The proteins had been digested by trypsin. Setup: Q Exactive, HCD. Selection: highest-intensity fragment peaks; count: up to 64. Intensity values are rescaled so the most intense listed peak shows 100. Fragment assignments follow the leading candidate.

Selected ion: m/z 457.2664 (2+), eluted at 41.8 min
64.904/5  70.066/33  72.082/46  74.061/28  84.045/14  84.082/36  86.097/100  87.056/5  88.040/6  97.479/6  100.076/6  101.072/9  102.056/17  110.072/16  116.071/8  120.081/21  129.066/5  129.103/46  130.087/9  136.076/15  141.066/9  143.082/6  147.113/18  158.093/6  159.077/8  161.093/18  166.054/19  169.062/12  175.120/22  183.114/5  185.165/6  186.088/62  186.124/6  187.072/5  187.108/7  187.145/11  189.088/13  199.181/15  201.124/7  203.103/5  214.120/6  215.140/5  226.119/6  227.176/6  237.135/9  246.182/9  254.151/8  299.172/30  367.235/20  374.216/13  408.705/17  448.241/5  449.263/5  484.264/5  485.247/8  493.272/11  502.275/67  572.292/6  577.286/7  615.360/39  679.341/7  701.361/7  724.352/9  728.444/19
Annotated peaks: {"175.12": "y1 +R", "374.22": "y3 +AQ", "502.28": "y4 +Q", "615.36": "y5 +L", "728.44": "y6 +L", "186.09": "b2 +AN", "299.17": "b3 +L", "484.26": "y4-H2O", "485.25": "y4-NH3", "169.06": "b2-NH3", "158.09": "a2", "84.05": "imm Q-NH3", "86.10": "imm L/I", "87.06": "imm N", "101.07": "imm Q"}
Peptide: ANLLQAQR (confidence 50%); else ANLIQAQR (confidence 50%)
Measured neutral mass: 912.518 Da